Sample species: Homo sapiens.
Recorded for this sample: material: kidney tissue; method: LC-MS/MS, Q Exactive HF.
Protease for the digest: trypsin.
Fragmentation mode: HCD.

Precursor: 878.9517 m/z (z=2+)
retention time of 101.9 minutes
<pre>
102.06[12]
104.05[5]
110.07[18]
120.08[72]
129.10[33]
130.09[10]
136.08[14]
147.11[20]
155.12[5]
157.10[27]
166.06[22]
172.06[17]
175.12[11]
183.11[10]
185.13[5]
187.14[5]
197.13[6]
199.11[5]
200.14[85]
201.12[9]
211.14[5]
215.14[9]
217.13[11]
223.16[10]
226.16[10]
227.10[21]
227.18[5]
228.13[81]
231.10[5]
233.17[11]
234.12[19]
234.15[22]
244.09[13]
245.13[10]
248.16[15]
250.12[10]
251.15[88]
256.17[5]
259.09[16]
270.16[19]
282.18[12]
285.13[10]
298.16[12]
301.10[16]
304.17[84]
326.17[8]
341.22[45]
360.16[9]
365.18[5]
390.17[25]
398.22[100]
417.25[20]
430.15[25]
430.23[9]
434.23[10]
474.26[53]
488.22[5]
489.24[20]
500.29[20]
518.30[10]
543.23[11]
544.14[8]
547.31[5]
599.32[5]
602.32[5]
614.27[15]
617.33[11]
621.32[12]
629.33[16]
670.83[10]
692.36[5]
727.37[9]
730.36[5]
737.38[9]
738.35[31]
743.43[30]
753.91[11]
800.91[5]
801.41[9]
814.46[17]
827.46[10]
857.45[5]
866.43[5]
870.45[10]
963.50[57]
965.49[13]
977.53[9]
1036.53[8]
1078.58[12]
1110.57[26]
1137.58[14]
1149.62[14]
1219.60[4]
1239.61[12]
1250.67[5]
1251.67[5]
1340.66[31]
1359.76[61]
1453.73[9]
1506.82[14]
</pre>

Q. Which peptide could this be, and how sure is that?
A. (carb)-LFITEFPKPEFMSK
Estimated confidence: near certain, 99%
Next best: none

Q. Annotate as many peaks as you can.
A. 102.06 -> E immonium; 104.05 -> M immonium; 120.08 -> F immonium; 129.10 -> a1; 130.09 -> y1-NH3; 147.11 -> y1; 157.10 -> b1; 234.15 -> y2; 304.17 -> b2; 365.18 -> y3; 417.25 -> b3; 500.29 -> b4-H2O; 518.30 -> b4; 599.32 -> internal PKPEF; 629.33 -> b5-H2O; 670.83 -> y11 2+; 727.37 -> y12 2+; 730.36 -> internal PKPEFM; 738.35 -> y6; 800.91 -> y13 2+; 801.41 -> y13 2+ isotope; 870.45 -> p-NH3 2+; 963.50 -> y8; 1110.57 -> y9; 1239.61 -> y10; 1340.66 -> y11; 1453.73 -> y12

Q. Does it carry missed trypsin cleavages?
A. None present.

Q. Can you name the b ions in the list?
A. b1, b2, b3 and b4.

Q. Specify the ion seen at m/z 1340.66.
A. m/z 1340.66 is assigned as y11, that is, the last 11 residues (TEFPKPEFMSK), charge 1+.

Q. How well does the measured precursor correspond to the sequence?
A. Referenced to the computed m/z of 878.9526, the error is -1.0 ppm.